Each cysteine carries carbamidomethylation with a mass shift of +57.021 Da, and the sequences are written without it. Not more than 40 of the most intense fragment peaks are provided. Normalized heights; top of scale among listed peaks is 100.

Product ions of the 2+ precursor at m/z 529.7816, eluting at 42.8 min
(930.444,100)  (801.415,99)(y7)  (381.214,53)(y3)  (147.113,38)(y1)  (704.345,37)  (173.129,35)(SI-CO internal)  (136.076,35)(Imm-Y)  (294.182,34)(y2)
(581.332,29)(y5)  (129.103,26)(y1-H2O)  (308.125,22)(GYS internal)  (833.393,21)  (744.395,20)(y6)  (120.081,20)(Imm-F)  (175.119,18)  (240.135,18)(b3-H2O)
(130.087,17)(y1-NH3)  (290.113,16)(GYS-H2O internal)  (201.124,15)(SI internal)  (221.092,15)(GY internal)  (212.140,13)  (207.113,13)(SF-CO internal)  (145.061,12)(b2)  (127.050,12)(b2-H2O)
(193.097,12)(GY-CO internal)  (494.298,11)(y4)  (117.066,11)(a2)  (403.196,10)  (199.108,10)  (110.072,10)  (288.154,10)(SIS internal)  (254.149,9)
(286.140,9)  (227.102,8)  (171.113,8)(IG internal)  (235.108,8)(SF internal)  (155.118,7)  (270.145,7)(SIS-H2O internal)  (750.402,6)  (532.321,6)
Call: GSIGYSISFK
Posterior probability: 99%
PTMs: none
Calculated mass: 1057.5444 Da
Explained intensity: 69%
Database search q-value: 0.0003
Measured neutral mass: 1057.549 Da
Order not fixed by the main ion series: G1-S2
Apparently also in the isolation window: GDILGTVPEGSFTHR [z=3] - 175.119 [y1] | 286.140 [b3] | 704.345 [y6] | 833.393 [y7] | 930.444 [y8]

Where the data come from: The sample: organism: Treponema pedis; material: cell pellet. The protease used was trypsin. Instrument = Q Exactive.